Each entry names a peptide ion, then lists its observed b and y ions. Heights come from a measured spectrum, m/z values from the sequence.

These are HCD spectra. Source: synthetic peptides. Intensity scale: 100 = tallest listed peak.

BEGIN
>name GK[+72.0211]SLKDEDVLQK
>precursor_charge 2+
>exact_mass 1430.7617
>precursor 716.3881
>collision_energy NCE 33
# | m/z (Th) | INTENSITY | ion
1 | 147.113 | 100 | y1
2 | 258.145 | 24 | b2
3 | 275.171 | 11 | y2
4 | 345.177 | 7 | b3
5 | 388.255 | 4 | y3
6 | 473.230 | 4 | b8²⁺
7 | 487.324 | 6 | y4
8 | 830.425 | 6 | b7
9 | 846.420 | 7 | y7
10 | 945.452 | 15 | b8
11 | 974.515 | 11 | y8
12 | 1044.521 | 8 | b9
13 | 1157.605 | 7 | b10
14 | 1174.631 | 6 | y10
END

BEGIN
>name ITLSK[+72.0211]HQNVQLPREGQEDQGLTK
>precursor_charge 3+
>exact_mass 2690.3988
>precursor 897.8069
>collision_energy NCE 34
# | m/z (Th) | INTENSITY | ion
1 | 147.113 | 55 | y1
2 | 215.139 | 58 | b2
3 | 248.160 | 100 | y2
4 | 361.245 | 9 | y3
5 | 415.255 | 12 | b4
6 | 418.266 | 16 | y4
7 | 546.325 | 49 | y5
8 | 661.352 | 13 | y6
9 | 679.339 | 41 | y12²⁺
10 | 735.881 | 13 | y13²⁺
11 | 752.430 | 22 | b6
12 | 790.394 | 17 | y7
13 | 799.910 | 21 | y14²⁺
14 | 906.466 | 51 | y16²⁺
15 | 970.495 | 45 | y17²⁺
16 | 975.474 | 10 | y9
17 | 994.532 | 19 | b8
18 | 1016.035 | 13 | b17²⁺
19 | 1039.025 | 79 | y18²⁺
20 | 1073.548 | 37 | b18²⁺
21 | 1093.600 | 13 | b9
22 | 1137.577 | 12 | b19²⁺
23 | 1139.083 | 33 | y19²⁺
24 | 1166.088 | 48 | b20²⁺
25 | 1182.599 | 24 | y20²⁺
26 | 1221.659 | 26 | b10
27 | 1222.630 | 33 | b21²⁺
28 | 1239.141 | 15 | y21²⁺
29 | 1334.743 | 16 | b11
30 | 1357.671 | 41 | y12
31 | 1811.925 | 11 | y16
END

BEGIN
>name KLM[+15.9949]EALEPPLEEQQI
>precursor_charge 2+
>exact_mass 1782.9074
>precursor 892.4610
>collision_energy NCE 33
# | m/z (Th) | INTENSITY | ion
1 | 260.160 | 15 | y2
2 | 389.222 | 6 | b3
3 | 464.744 | 11 | b8²⁺
4 | 518.264 | 6 | b4
5 | 589.301 | 7 | b5
6 | 702.385 | 22 | b6
7 | 831.428 | 100 | b7
8 | 928.481 | 9 | b8
9 | 953.494 | 88 | y8
10 | 1025.534 | 4 | b9
11 | 1138.618 | 10 | b10
12 | 1267.660 | 9 | b11
13 | 1396.703 | 5 | b12
14 | 1524.761 | 5 | b13
END

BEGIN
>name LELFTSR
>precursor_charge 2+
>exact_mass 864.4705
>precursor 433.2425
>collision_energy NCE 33
# | m/z (Th) | INTENSITY | ion
1 | 175.119 | 17 | y1
2 | 243.134 | 44 | b2
3 | 255.637 | 1 | y4²⁺
4 | 262.151 | 6 | y2
5 | 356.218 | 2 | b3
6 | 363.199 | 23 | y3
7 | 510.267 | 48 | y4
8 | 623.351 | 100 | y5
9 | 752.394 | 36 | y6
END

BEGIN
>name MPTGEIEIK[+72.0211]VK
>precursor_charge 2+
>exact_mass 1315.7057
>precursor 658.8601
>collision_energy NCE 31
# | m/z (Th) | INTENSITY | ion
1 | 147.113 | 100 | y1
2 | 246.181 | 33 | y2
3 | 330.148 | 57 | b3
4 | 446.297 | 12 | y3
5 | 494.290 | 1 | y8²⁺
6 | 516.212 | 19 | b5
7 | 536.273 | 32 | b9²⁺
8 | 559.381 | 16 | y4
9 | 585.807 | 4 | b10²⁺
10 | 593.340 | 87 | y10²⁺
11 | 688.424 | 26 | y5
12 | 758.339 | 3 | b7
13 | 801.508 | 18 | y6
14 | 871.423 | 3 | b8
15 | 930.551 | 14 | y7
16 | 987.572 | 65 | y8
17 | 1088.620 | 59 | y9
18 | 1185.672 | 29 | y10
END

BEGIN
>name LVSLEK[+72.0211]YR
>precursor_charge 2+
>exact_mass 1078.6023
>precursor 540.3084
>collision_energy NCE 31
# | m/z (Th) | INTENSITY | ion
1 | 175.119 | 16 | y1
2 | 213.160 | 39 | b2
3 | 300.192 | 11 | b3
4 | 338.182 | 7 | y2
5 | 390.716 | 2 | y5²⁺
6 | 434.232 | 4 | y6²⁺
7 | 453.253 | 3 | b7²⁺
8 | 538.298 | 13 | y3
9 | 667.341 | 29 | y4
10 | 780.425 | 6 | y5
11 | 867.457 | 100 | y6
12 | 966.525 | 8 | y7
END

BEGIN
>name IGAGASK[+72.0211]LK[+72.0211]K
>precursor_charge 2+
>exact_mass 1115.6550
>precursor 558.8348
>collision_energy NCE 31
# | m/z (Th) | INTENSITY | ion
1 | 147.113 | 57 | y1
2 | 171.113 | 87 | b2
3 | 242.150 | 23 | b3
4 | 299.171 | 3 | b4
5 | 347.229 | 25 | y2
6 | 370.208 | 3 | b5
7 | 374.234 | 6 | y5²⁺
8 | 409.753 | 2 | y6²⁺
9 | 438.263 | 9 | y7²⁺
10 | 460.313 | 18 | y3
11 | 473.782 | 16 | y8²⁺
12 | 485.782 | 1 | b9²⁺
13 | 502.293 | 10 | y9²⁺
14 | 657.357 | 1 | b7
15 | 660.429 | 10 | y4
16 | 747.461 | 58 | y5
17 | 818.498 | 12 | y6
18 | 875.520 | 49 | y7
19 | 946.557 | 24 | y8
20 | 970.557 | 3 | b9
21 | 1003.578 | 100 | y9
END